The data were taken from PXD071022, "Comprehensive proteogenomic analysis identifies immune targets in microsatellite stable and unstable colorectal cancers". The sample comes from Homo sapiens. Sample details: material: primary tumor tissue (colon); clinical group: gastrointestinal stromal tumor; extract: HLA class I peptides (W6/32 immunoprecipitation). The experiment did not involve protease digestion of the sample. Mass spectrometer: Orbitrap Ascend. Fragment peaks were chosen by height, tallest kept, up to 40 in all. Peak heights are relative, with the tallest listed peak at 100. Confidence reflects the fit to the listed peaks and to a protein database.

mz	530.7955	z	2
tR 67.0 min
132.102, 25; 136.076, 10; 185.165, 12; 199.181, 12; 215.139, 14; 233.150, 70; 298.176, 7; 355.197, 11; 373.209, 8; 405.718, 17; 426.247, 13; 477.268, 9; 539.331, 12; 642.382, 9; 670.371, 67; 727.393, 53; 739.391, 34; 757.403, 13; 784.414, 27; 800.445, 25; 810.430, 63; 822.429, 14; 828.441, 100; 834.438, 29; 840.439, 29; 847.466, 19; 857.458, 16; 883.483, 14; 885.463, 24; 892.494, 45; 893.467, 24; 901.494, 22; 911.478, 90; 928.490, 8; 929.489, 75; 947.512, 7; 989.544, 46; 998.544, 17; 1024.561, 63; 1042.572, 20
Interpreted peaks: [(132.102, "y1"), (892.494, "y7"), (989.544, "y8"), (426.247, "b4"), (539.331, "b5"), (929.489, "b8"), (911.478, "b8-H2O"), (901.494, "a8")]
Sequence: APTRLM[Oxidation]KDL
Match confidence: 0.95
Alternative assignments: none found
Calculated mass: 1059.5747 Da
Error: +1.7 ppm
Share of listed intensity explained: 28%
Source protein: ATPase WRNIP1 (WRNIP1, Q96S55)
Order taken from the database: T3-R4, M6-D8